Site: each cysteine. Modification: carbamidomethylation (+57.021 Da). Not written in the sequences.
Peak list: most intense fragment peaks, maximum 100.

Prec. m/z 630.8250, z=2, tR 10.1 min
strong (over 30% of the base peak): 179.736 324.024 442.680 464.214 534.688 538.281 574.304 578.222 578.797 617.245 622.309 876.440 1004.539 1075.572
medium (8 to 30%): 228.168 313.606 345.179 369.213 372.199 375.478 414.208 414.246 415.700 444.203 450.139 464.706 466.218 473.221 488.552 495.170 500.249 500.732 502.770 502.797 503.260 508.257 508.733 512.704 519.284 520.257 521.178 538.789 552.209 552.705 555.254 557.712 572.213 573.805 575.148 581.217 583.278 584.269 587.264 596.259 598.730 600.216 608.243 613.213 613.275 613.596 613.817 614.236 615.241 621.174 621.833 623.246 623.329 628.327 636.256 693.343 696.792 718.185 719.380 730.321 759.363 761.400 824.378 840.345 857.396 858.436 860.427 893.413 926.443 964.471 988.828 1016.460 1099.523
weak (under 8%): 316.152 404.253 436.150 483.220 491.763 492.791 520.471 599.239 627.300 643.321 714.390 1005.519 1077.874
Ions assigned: 316.152 is internal IDS; 372.199 is y7-H2O²⁺; 404.253 is y4; 464.214 is b9-NH3²⁺; 483.220 is b5-NH3; 500.249 is b5; 502.770 is y9²⁺; 519.284 is y5; 538.281 is y10²⁺; 573.805 is y11²⁺; 621.833 is precursor-H2O²⁺; 622.309 is precursor-NH3²⁺; 761.400 is y7; 857.396 is b8; 858.436 is y8-H2O; 876.440 is y8; 926.443 is b9-H2O; 1004.539 is y9; 1075.572 is y10
Call: NAAKDEIDSAVK
Assignment confidence: 99%
PTMs: none | Molecular formula: C52H89N15O21 | Monoisotopic mass: 1259.6357 Da | Error: -0.2 ppm | Explained intensity: 27% | Bonds covered: 7 of 11 | Protein's organism: Ovis aries | Order not fixed by the main ion series: E6-I7, S9-K12

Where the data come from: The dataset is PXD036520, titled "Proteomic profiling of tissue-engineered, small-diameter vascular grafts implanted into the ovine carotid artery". Sample origin: Ovis aries. Digest: trypsin. The experiment used timsTOF Pro as its mass spectrometer.